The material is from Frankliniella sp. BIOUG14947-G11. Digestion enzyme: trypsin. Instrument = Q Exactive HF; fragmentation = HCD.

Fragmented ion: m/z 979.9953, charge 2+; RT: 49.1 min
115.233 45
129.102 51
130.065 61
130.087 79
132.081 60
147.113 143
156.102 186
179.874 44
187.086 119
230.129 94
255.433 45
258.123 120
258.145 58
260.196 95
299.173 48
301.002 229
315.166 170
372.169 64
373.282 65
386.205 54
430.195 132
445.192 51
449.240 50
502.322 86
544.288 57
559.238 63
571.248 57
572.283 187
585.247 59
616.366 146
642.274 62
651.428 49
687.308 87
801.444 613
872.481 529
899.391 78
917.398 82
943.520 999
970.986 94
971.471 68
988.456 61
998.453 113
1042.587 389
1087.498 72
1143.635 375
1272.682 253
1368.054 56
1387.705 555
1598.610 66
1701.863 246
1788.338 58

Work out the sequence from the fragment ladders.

The precursor is at m/z 979.9953, its charge is 2+, and its neutral mass is 1957.976 Da.

The y-ion series, read from the C-terminus, with a start of 19.018 (water plus a proton):
y1 147.113: +128.095 = K
y2 260.196: +113.083 = L/I
y3 373.282: +113.086 = L/I
y4 502.322: +129.040 = E
y5 616.366: +114.044 = N
y7 801.444: +185.078 = tentatively A + N, or G + Q, order unknown
y8 872.481: +71.037 = A
y9 943.520: +71.039 = A
y10 1042.587: +99.067 = V
y11 1143.635: +101.048 = T
y12 1272.682: +129.047 = E
y13 1387.705: +115.023 = D
y ion 1701.863: +314.158 = tentatively K + W, order unknown
The last y ion falls 257.12 short of MH+, which corresponds to tentatively A + W, or E + K, or E + Q, order unknown

b ions read from the N-terminal end; the starting point is a proton (1.007):
b2 258.123: +257.116 = tentatively A + W, or E + Q, order unknown
b ion 372.169: +114.046 = perhaps N, or G + G
b ion 572.283: +200.114 = tentatively L/I + S, or T + V, order unknown
b ion 687.308: +115.025 = D
b ion 917.398: +230.090 = tentatively E + T, or M + V, order unknown
b ion 1087.498: +170.100 = tentatively A + V, or G + L/I, order unknown

What the steps support is (257.116 Da)(114.046 Da)(200.114 Da)DETVAA(185.078 Da)NELLK; they leave the rest open. L = Leu or Ile.

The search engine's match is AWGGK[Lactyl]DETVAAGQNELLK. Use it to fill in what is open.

The gap of 257.116 is AW, calculated 257.116.
The gap of 114.046 is GG, calculated 114.043.
The gap of 200.114 is K[Lactyl], calculated 200.116.
The gap of 185.078 is GQ, calculated 185.080.
Its calculated mass is 1957.975 Da, and the precursor gives 1957.976.

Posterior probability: 90%
Matched peaks: 129.102 = y1-H2O; 130.087 = y1-NH3; 147.113 = y1; 230.129 = a2; 258.123 = b2; 258.145 = int(GK[Lactyl]); 260.196 = y2; 299.173 = int(VAAG); 315.166 = int(GGK[Lactyl]); 372.169 = b4; 373.282 = y3; 430.195 = int(GGK[Lactyl]D); 445.192 = int(K[Lactyl]DE); 502.322 = y4; 544.288 = a5; 572.283 = b5; 616.366 = y5; 687.308 = b6; 801.444 = y7; 872.481 = y8; 899.391 = b8-H2O; 917.398 = b8; 943.520 = y9; 970.986 = p-H2O^2+; 971.471 = p-NH3^2+; 998.453 = b9-H2O; 1042.587 = y10; 1087.498 = b10; 1143.635 = y11; 1272.682 = y12; 1387.705 = y13; 1701.863 = y16